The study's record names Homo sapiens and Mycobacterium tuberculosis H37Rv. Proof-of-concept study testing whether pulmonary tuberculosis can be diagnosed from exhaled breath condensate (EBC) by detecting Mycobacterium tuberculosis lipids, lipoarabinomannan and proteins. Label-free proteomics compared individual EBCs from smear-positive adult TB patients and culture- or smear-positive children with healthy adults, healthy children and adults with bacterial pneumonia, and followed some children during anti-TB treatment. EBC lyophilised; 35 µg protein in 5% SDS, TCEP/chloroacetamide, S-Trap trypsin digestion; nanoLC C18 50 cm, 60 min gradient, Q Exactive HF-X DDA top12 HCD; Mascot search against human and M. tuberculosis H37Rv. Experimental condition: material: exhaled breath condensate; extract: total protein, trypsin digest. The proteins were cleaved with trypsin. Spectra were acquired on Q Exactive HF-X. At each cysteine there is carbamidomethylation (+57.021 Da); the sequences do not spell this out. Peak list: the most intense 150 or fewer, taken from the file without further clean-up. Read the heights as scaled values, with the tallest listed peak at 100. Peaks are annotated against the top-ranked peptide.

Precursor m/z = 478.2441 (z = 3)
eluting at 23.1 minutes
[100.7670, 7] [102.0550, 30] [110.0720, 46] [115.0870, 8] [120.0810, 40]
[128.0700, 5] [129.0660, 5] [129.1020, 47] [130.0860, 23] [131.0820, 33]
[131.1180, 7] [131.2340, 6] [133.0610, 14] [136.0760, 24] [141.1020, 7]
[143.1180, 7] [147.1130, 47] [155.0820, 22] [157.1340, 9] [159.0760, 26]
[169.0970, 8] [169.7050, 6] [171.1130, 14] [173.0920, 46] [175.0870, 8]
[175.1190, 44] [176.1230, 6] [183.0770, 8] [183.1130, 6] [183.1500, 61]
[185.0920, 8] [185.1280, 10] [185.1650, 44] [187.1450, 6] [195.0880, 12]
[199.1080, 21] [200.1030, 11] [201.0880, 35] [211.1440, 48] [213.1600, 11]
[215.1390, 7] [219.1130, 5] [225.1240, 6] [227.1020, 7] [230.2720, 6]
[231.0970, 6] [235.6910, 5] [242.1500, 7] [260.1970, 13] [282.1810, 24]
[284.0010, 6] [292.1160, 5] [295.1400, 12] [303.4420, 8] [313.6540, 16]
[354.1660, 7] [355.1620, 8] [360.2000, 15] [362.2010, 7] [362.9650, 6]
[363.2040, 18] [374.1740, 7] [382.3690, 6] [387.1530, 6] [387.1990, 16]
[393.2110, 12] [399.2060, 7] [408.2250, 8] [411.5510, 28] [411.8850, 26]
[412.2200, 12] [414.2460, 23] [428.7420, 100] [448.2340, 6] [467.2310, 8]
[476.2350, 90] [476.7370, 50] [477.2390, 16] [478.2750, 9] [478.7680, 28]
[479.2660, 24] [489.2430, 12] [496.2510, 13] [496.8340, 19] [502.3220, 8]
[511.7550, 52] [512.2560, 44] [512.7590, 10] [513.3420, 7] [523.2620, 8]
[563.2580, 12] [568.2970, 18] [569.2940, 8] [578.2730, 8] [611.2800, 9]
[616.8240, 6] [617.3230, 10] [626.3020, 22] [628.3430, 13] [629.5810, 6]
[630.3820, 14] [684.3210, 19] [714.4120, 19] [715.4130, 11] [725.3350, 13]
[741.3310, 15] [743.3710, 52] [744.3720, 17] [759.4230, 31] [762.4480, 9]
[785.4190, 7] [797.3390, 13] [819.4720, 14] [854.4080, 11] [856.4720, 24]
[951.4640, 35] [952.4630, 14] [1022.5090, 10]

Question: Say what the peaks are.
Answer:
476.24	y8++
511.76	y9++
476.74	y8++ isotope
110.07	H immonium
173.09	a2
175.12	y1
512.26	y9++ isotope
951.46	y8
201.09	b2
102.06	E immonium
411.55	y11+++
411.89	y11+++ isotope
282.18	PLA internal
626.30	y5
568.30	y10++
477.24	y8++ 2nd isotope
313.65	y5++
360.20	y3
741.33	y6
952.46	y8 isotope
393.21	b4-H2O
489.24	y4
412.22	y11+++ 2nd isotope
854.41	y7
512.76	y9++ 2nd isotope
1022.51	y9
467.23	y8-H2O++
183.08	b2-H2O
176.12	y1 isotope
616.82	y11++

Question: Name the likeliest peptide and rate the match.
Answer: AEPLAPLDHEGQR
Posterior probability: 0.99
Close rivals: n/a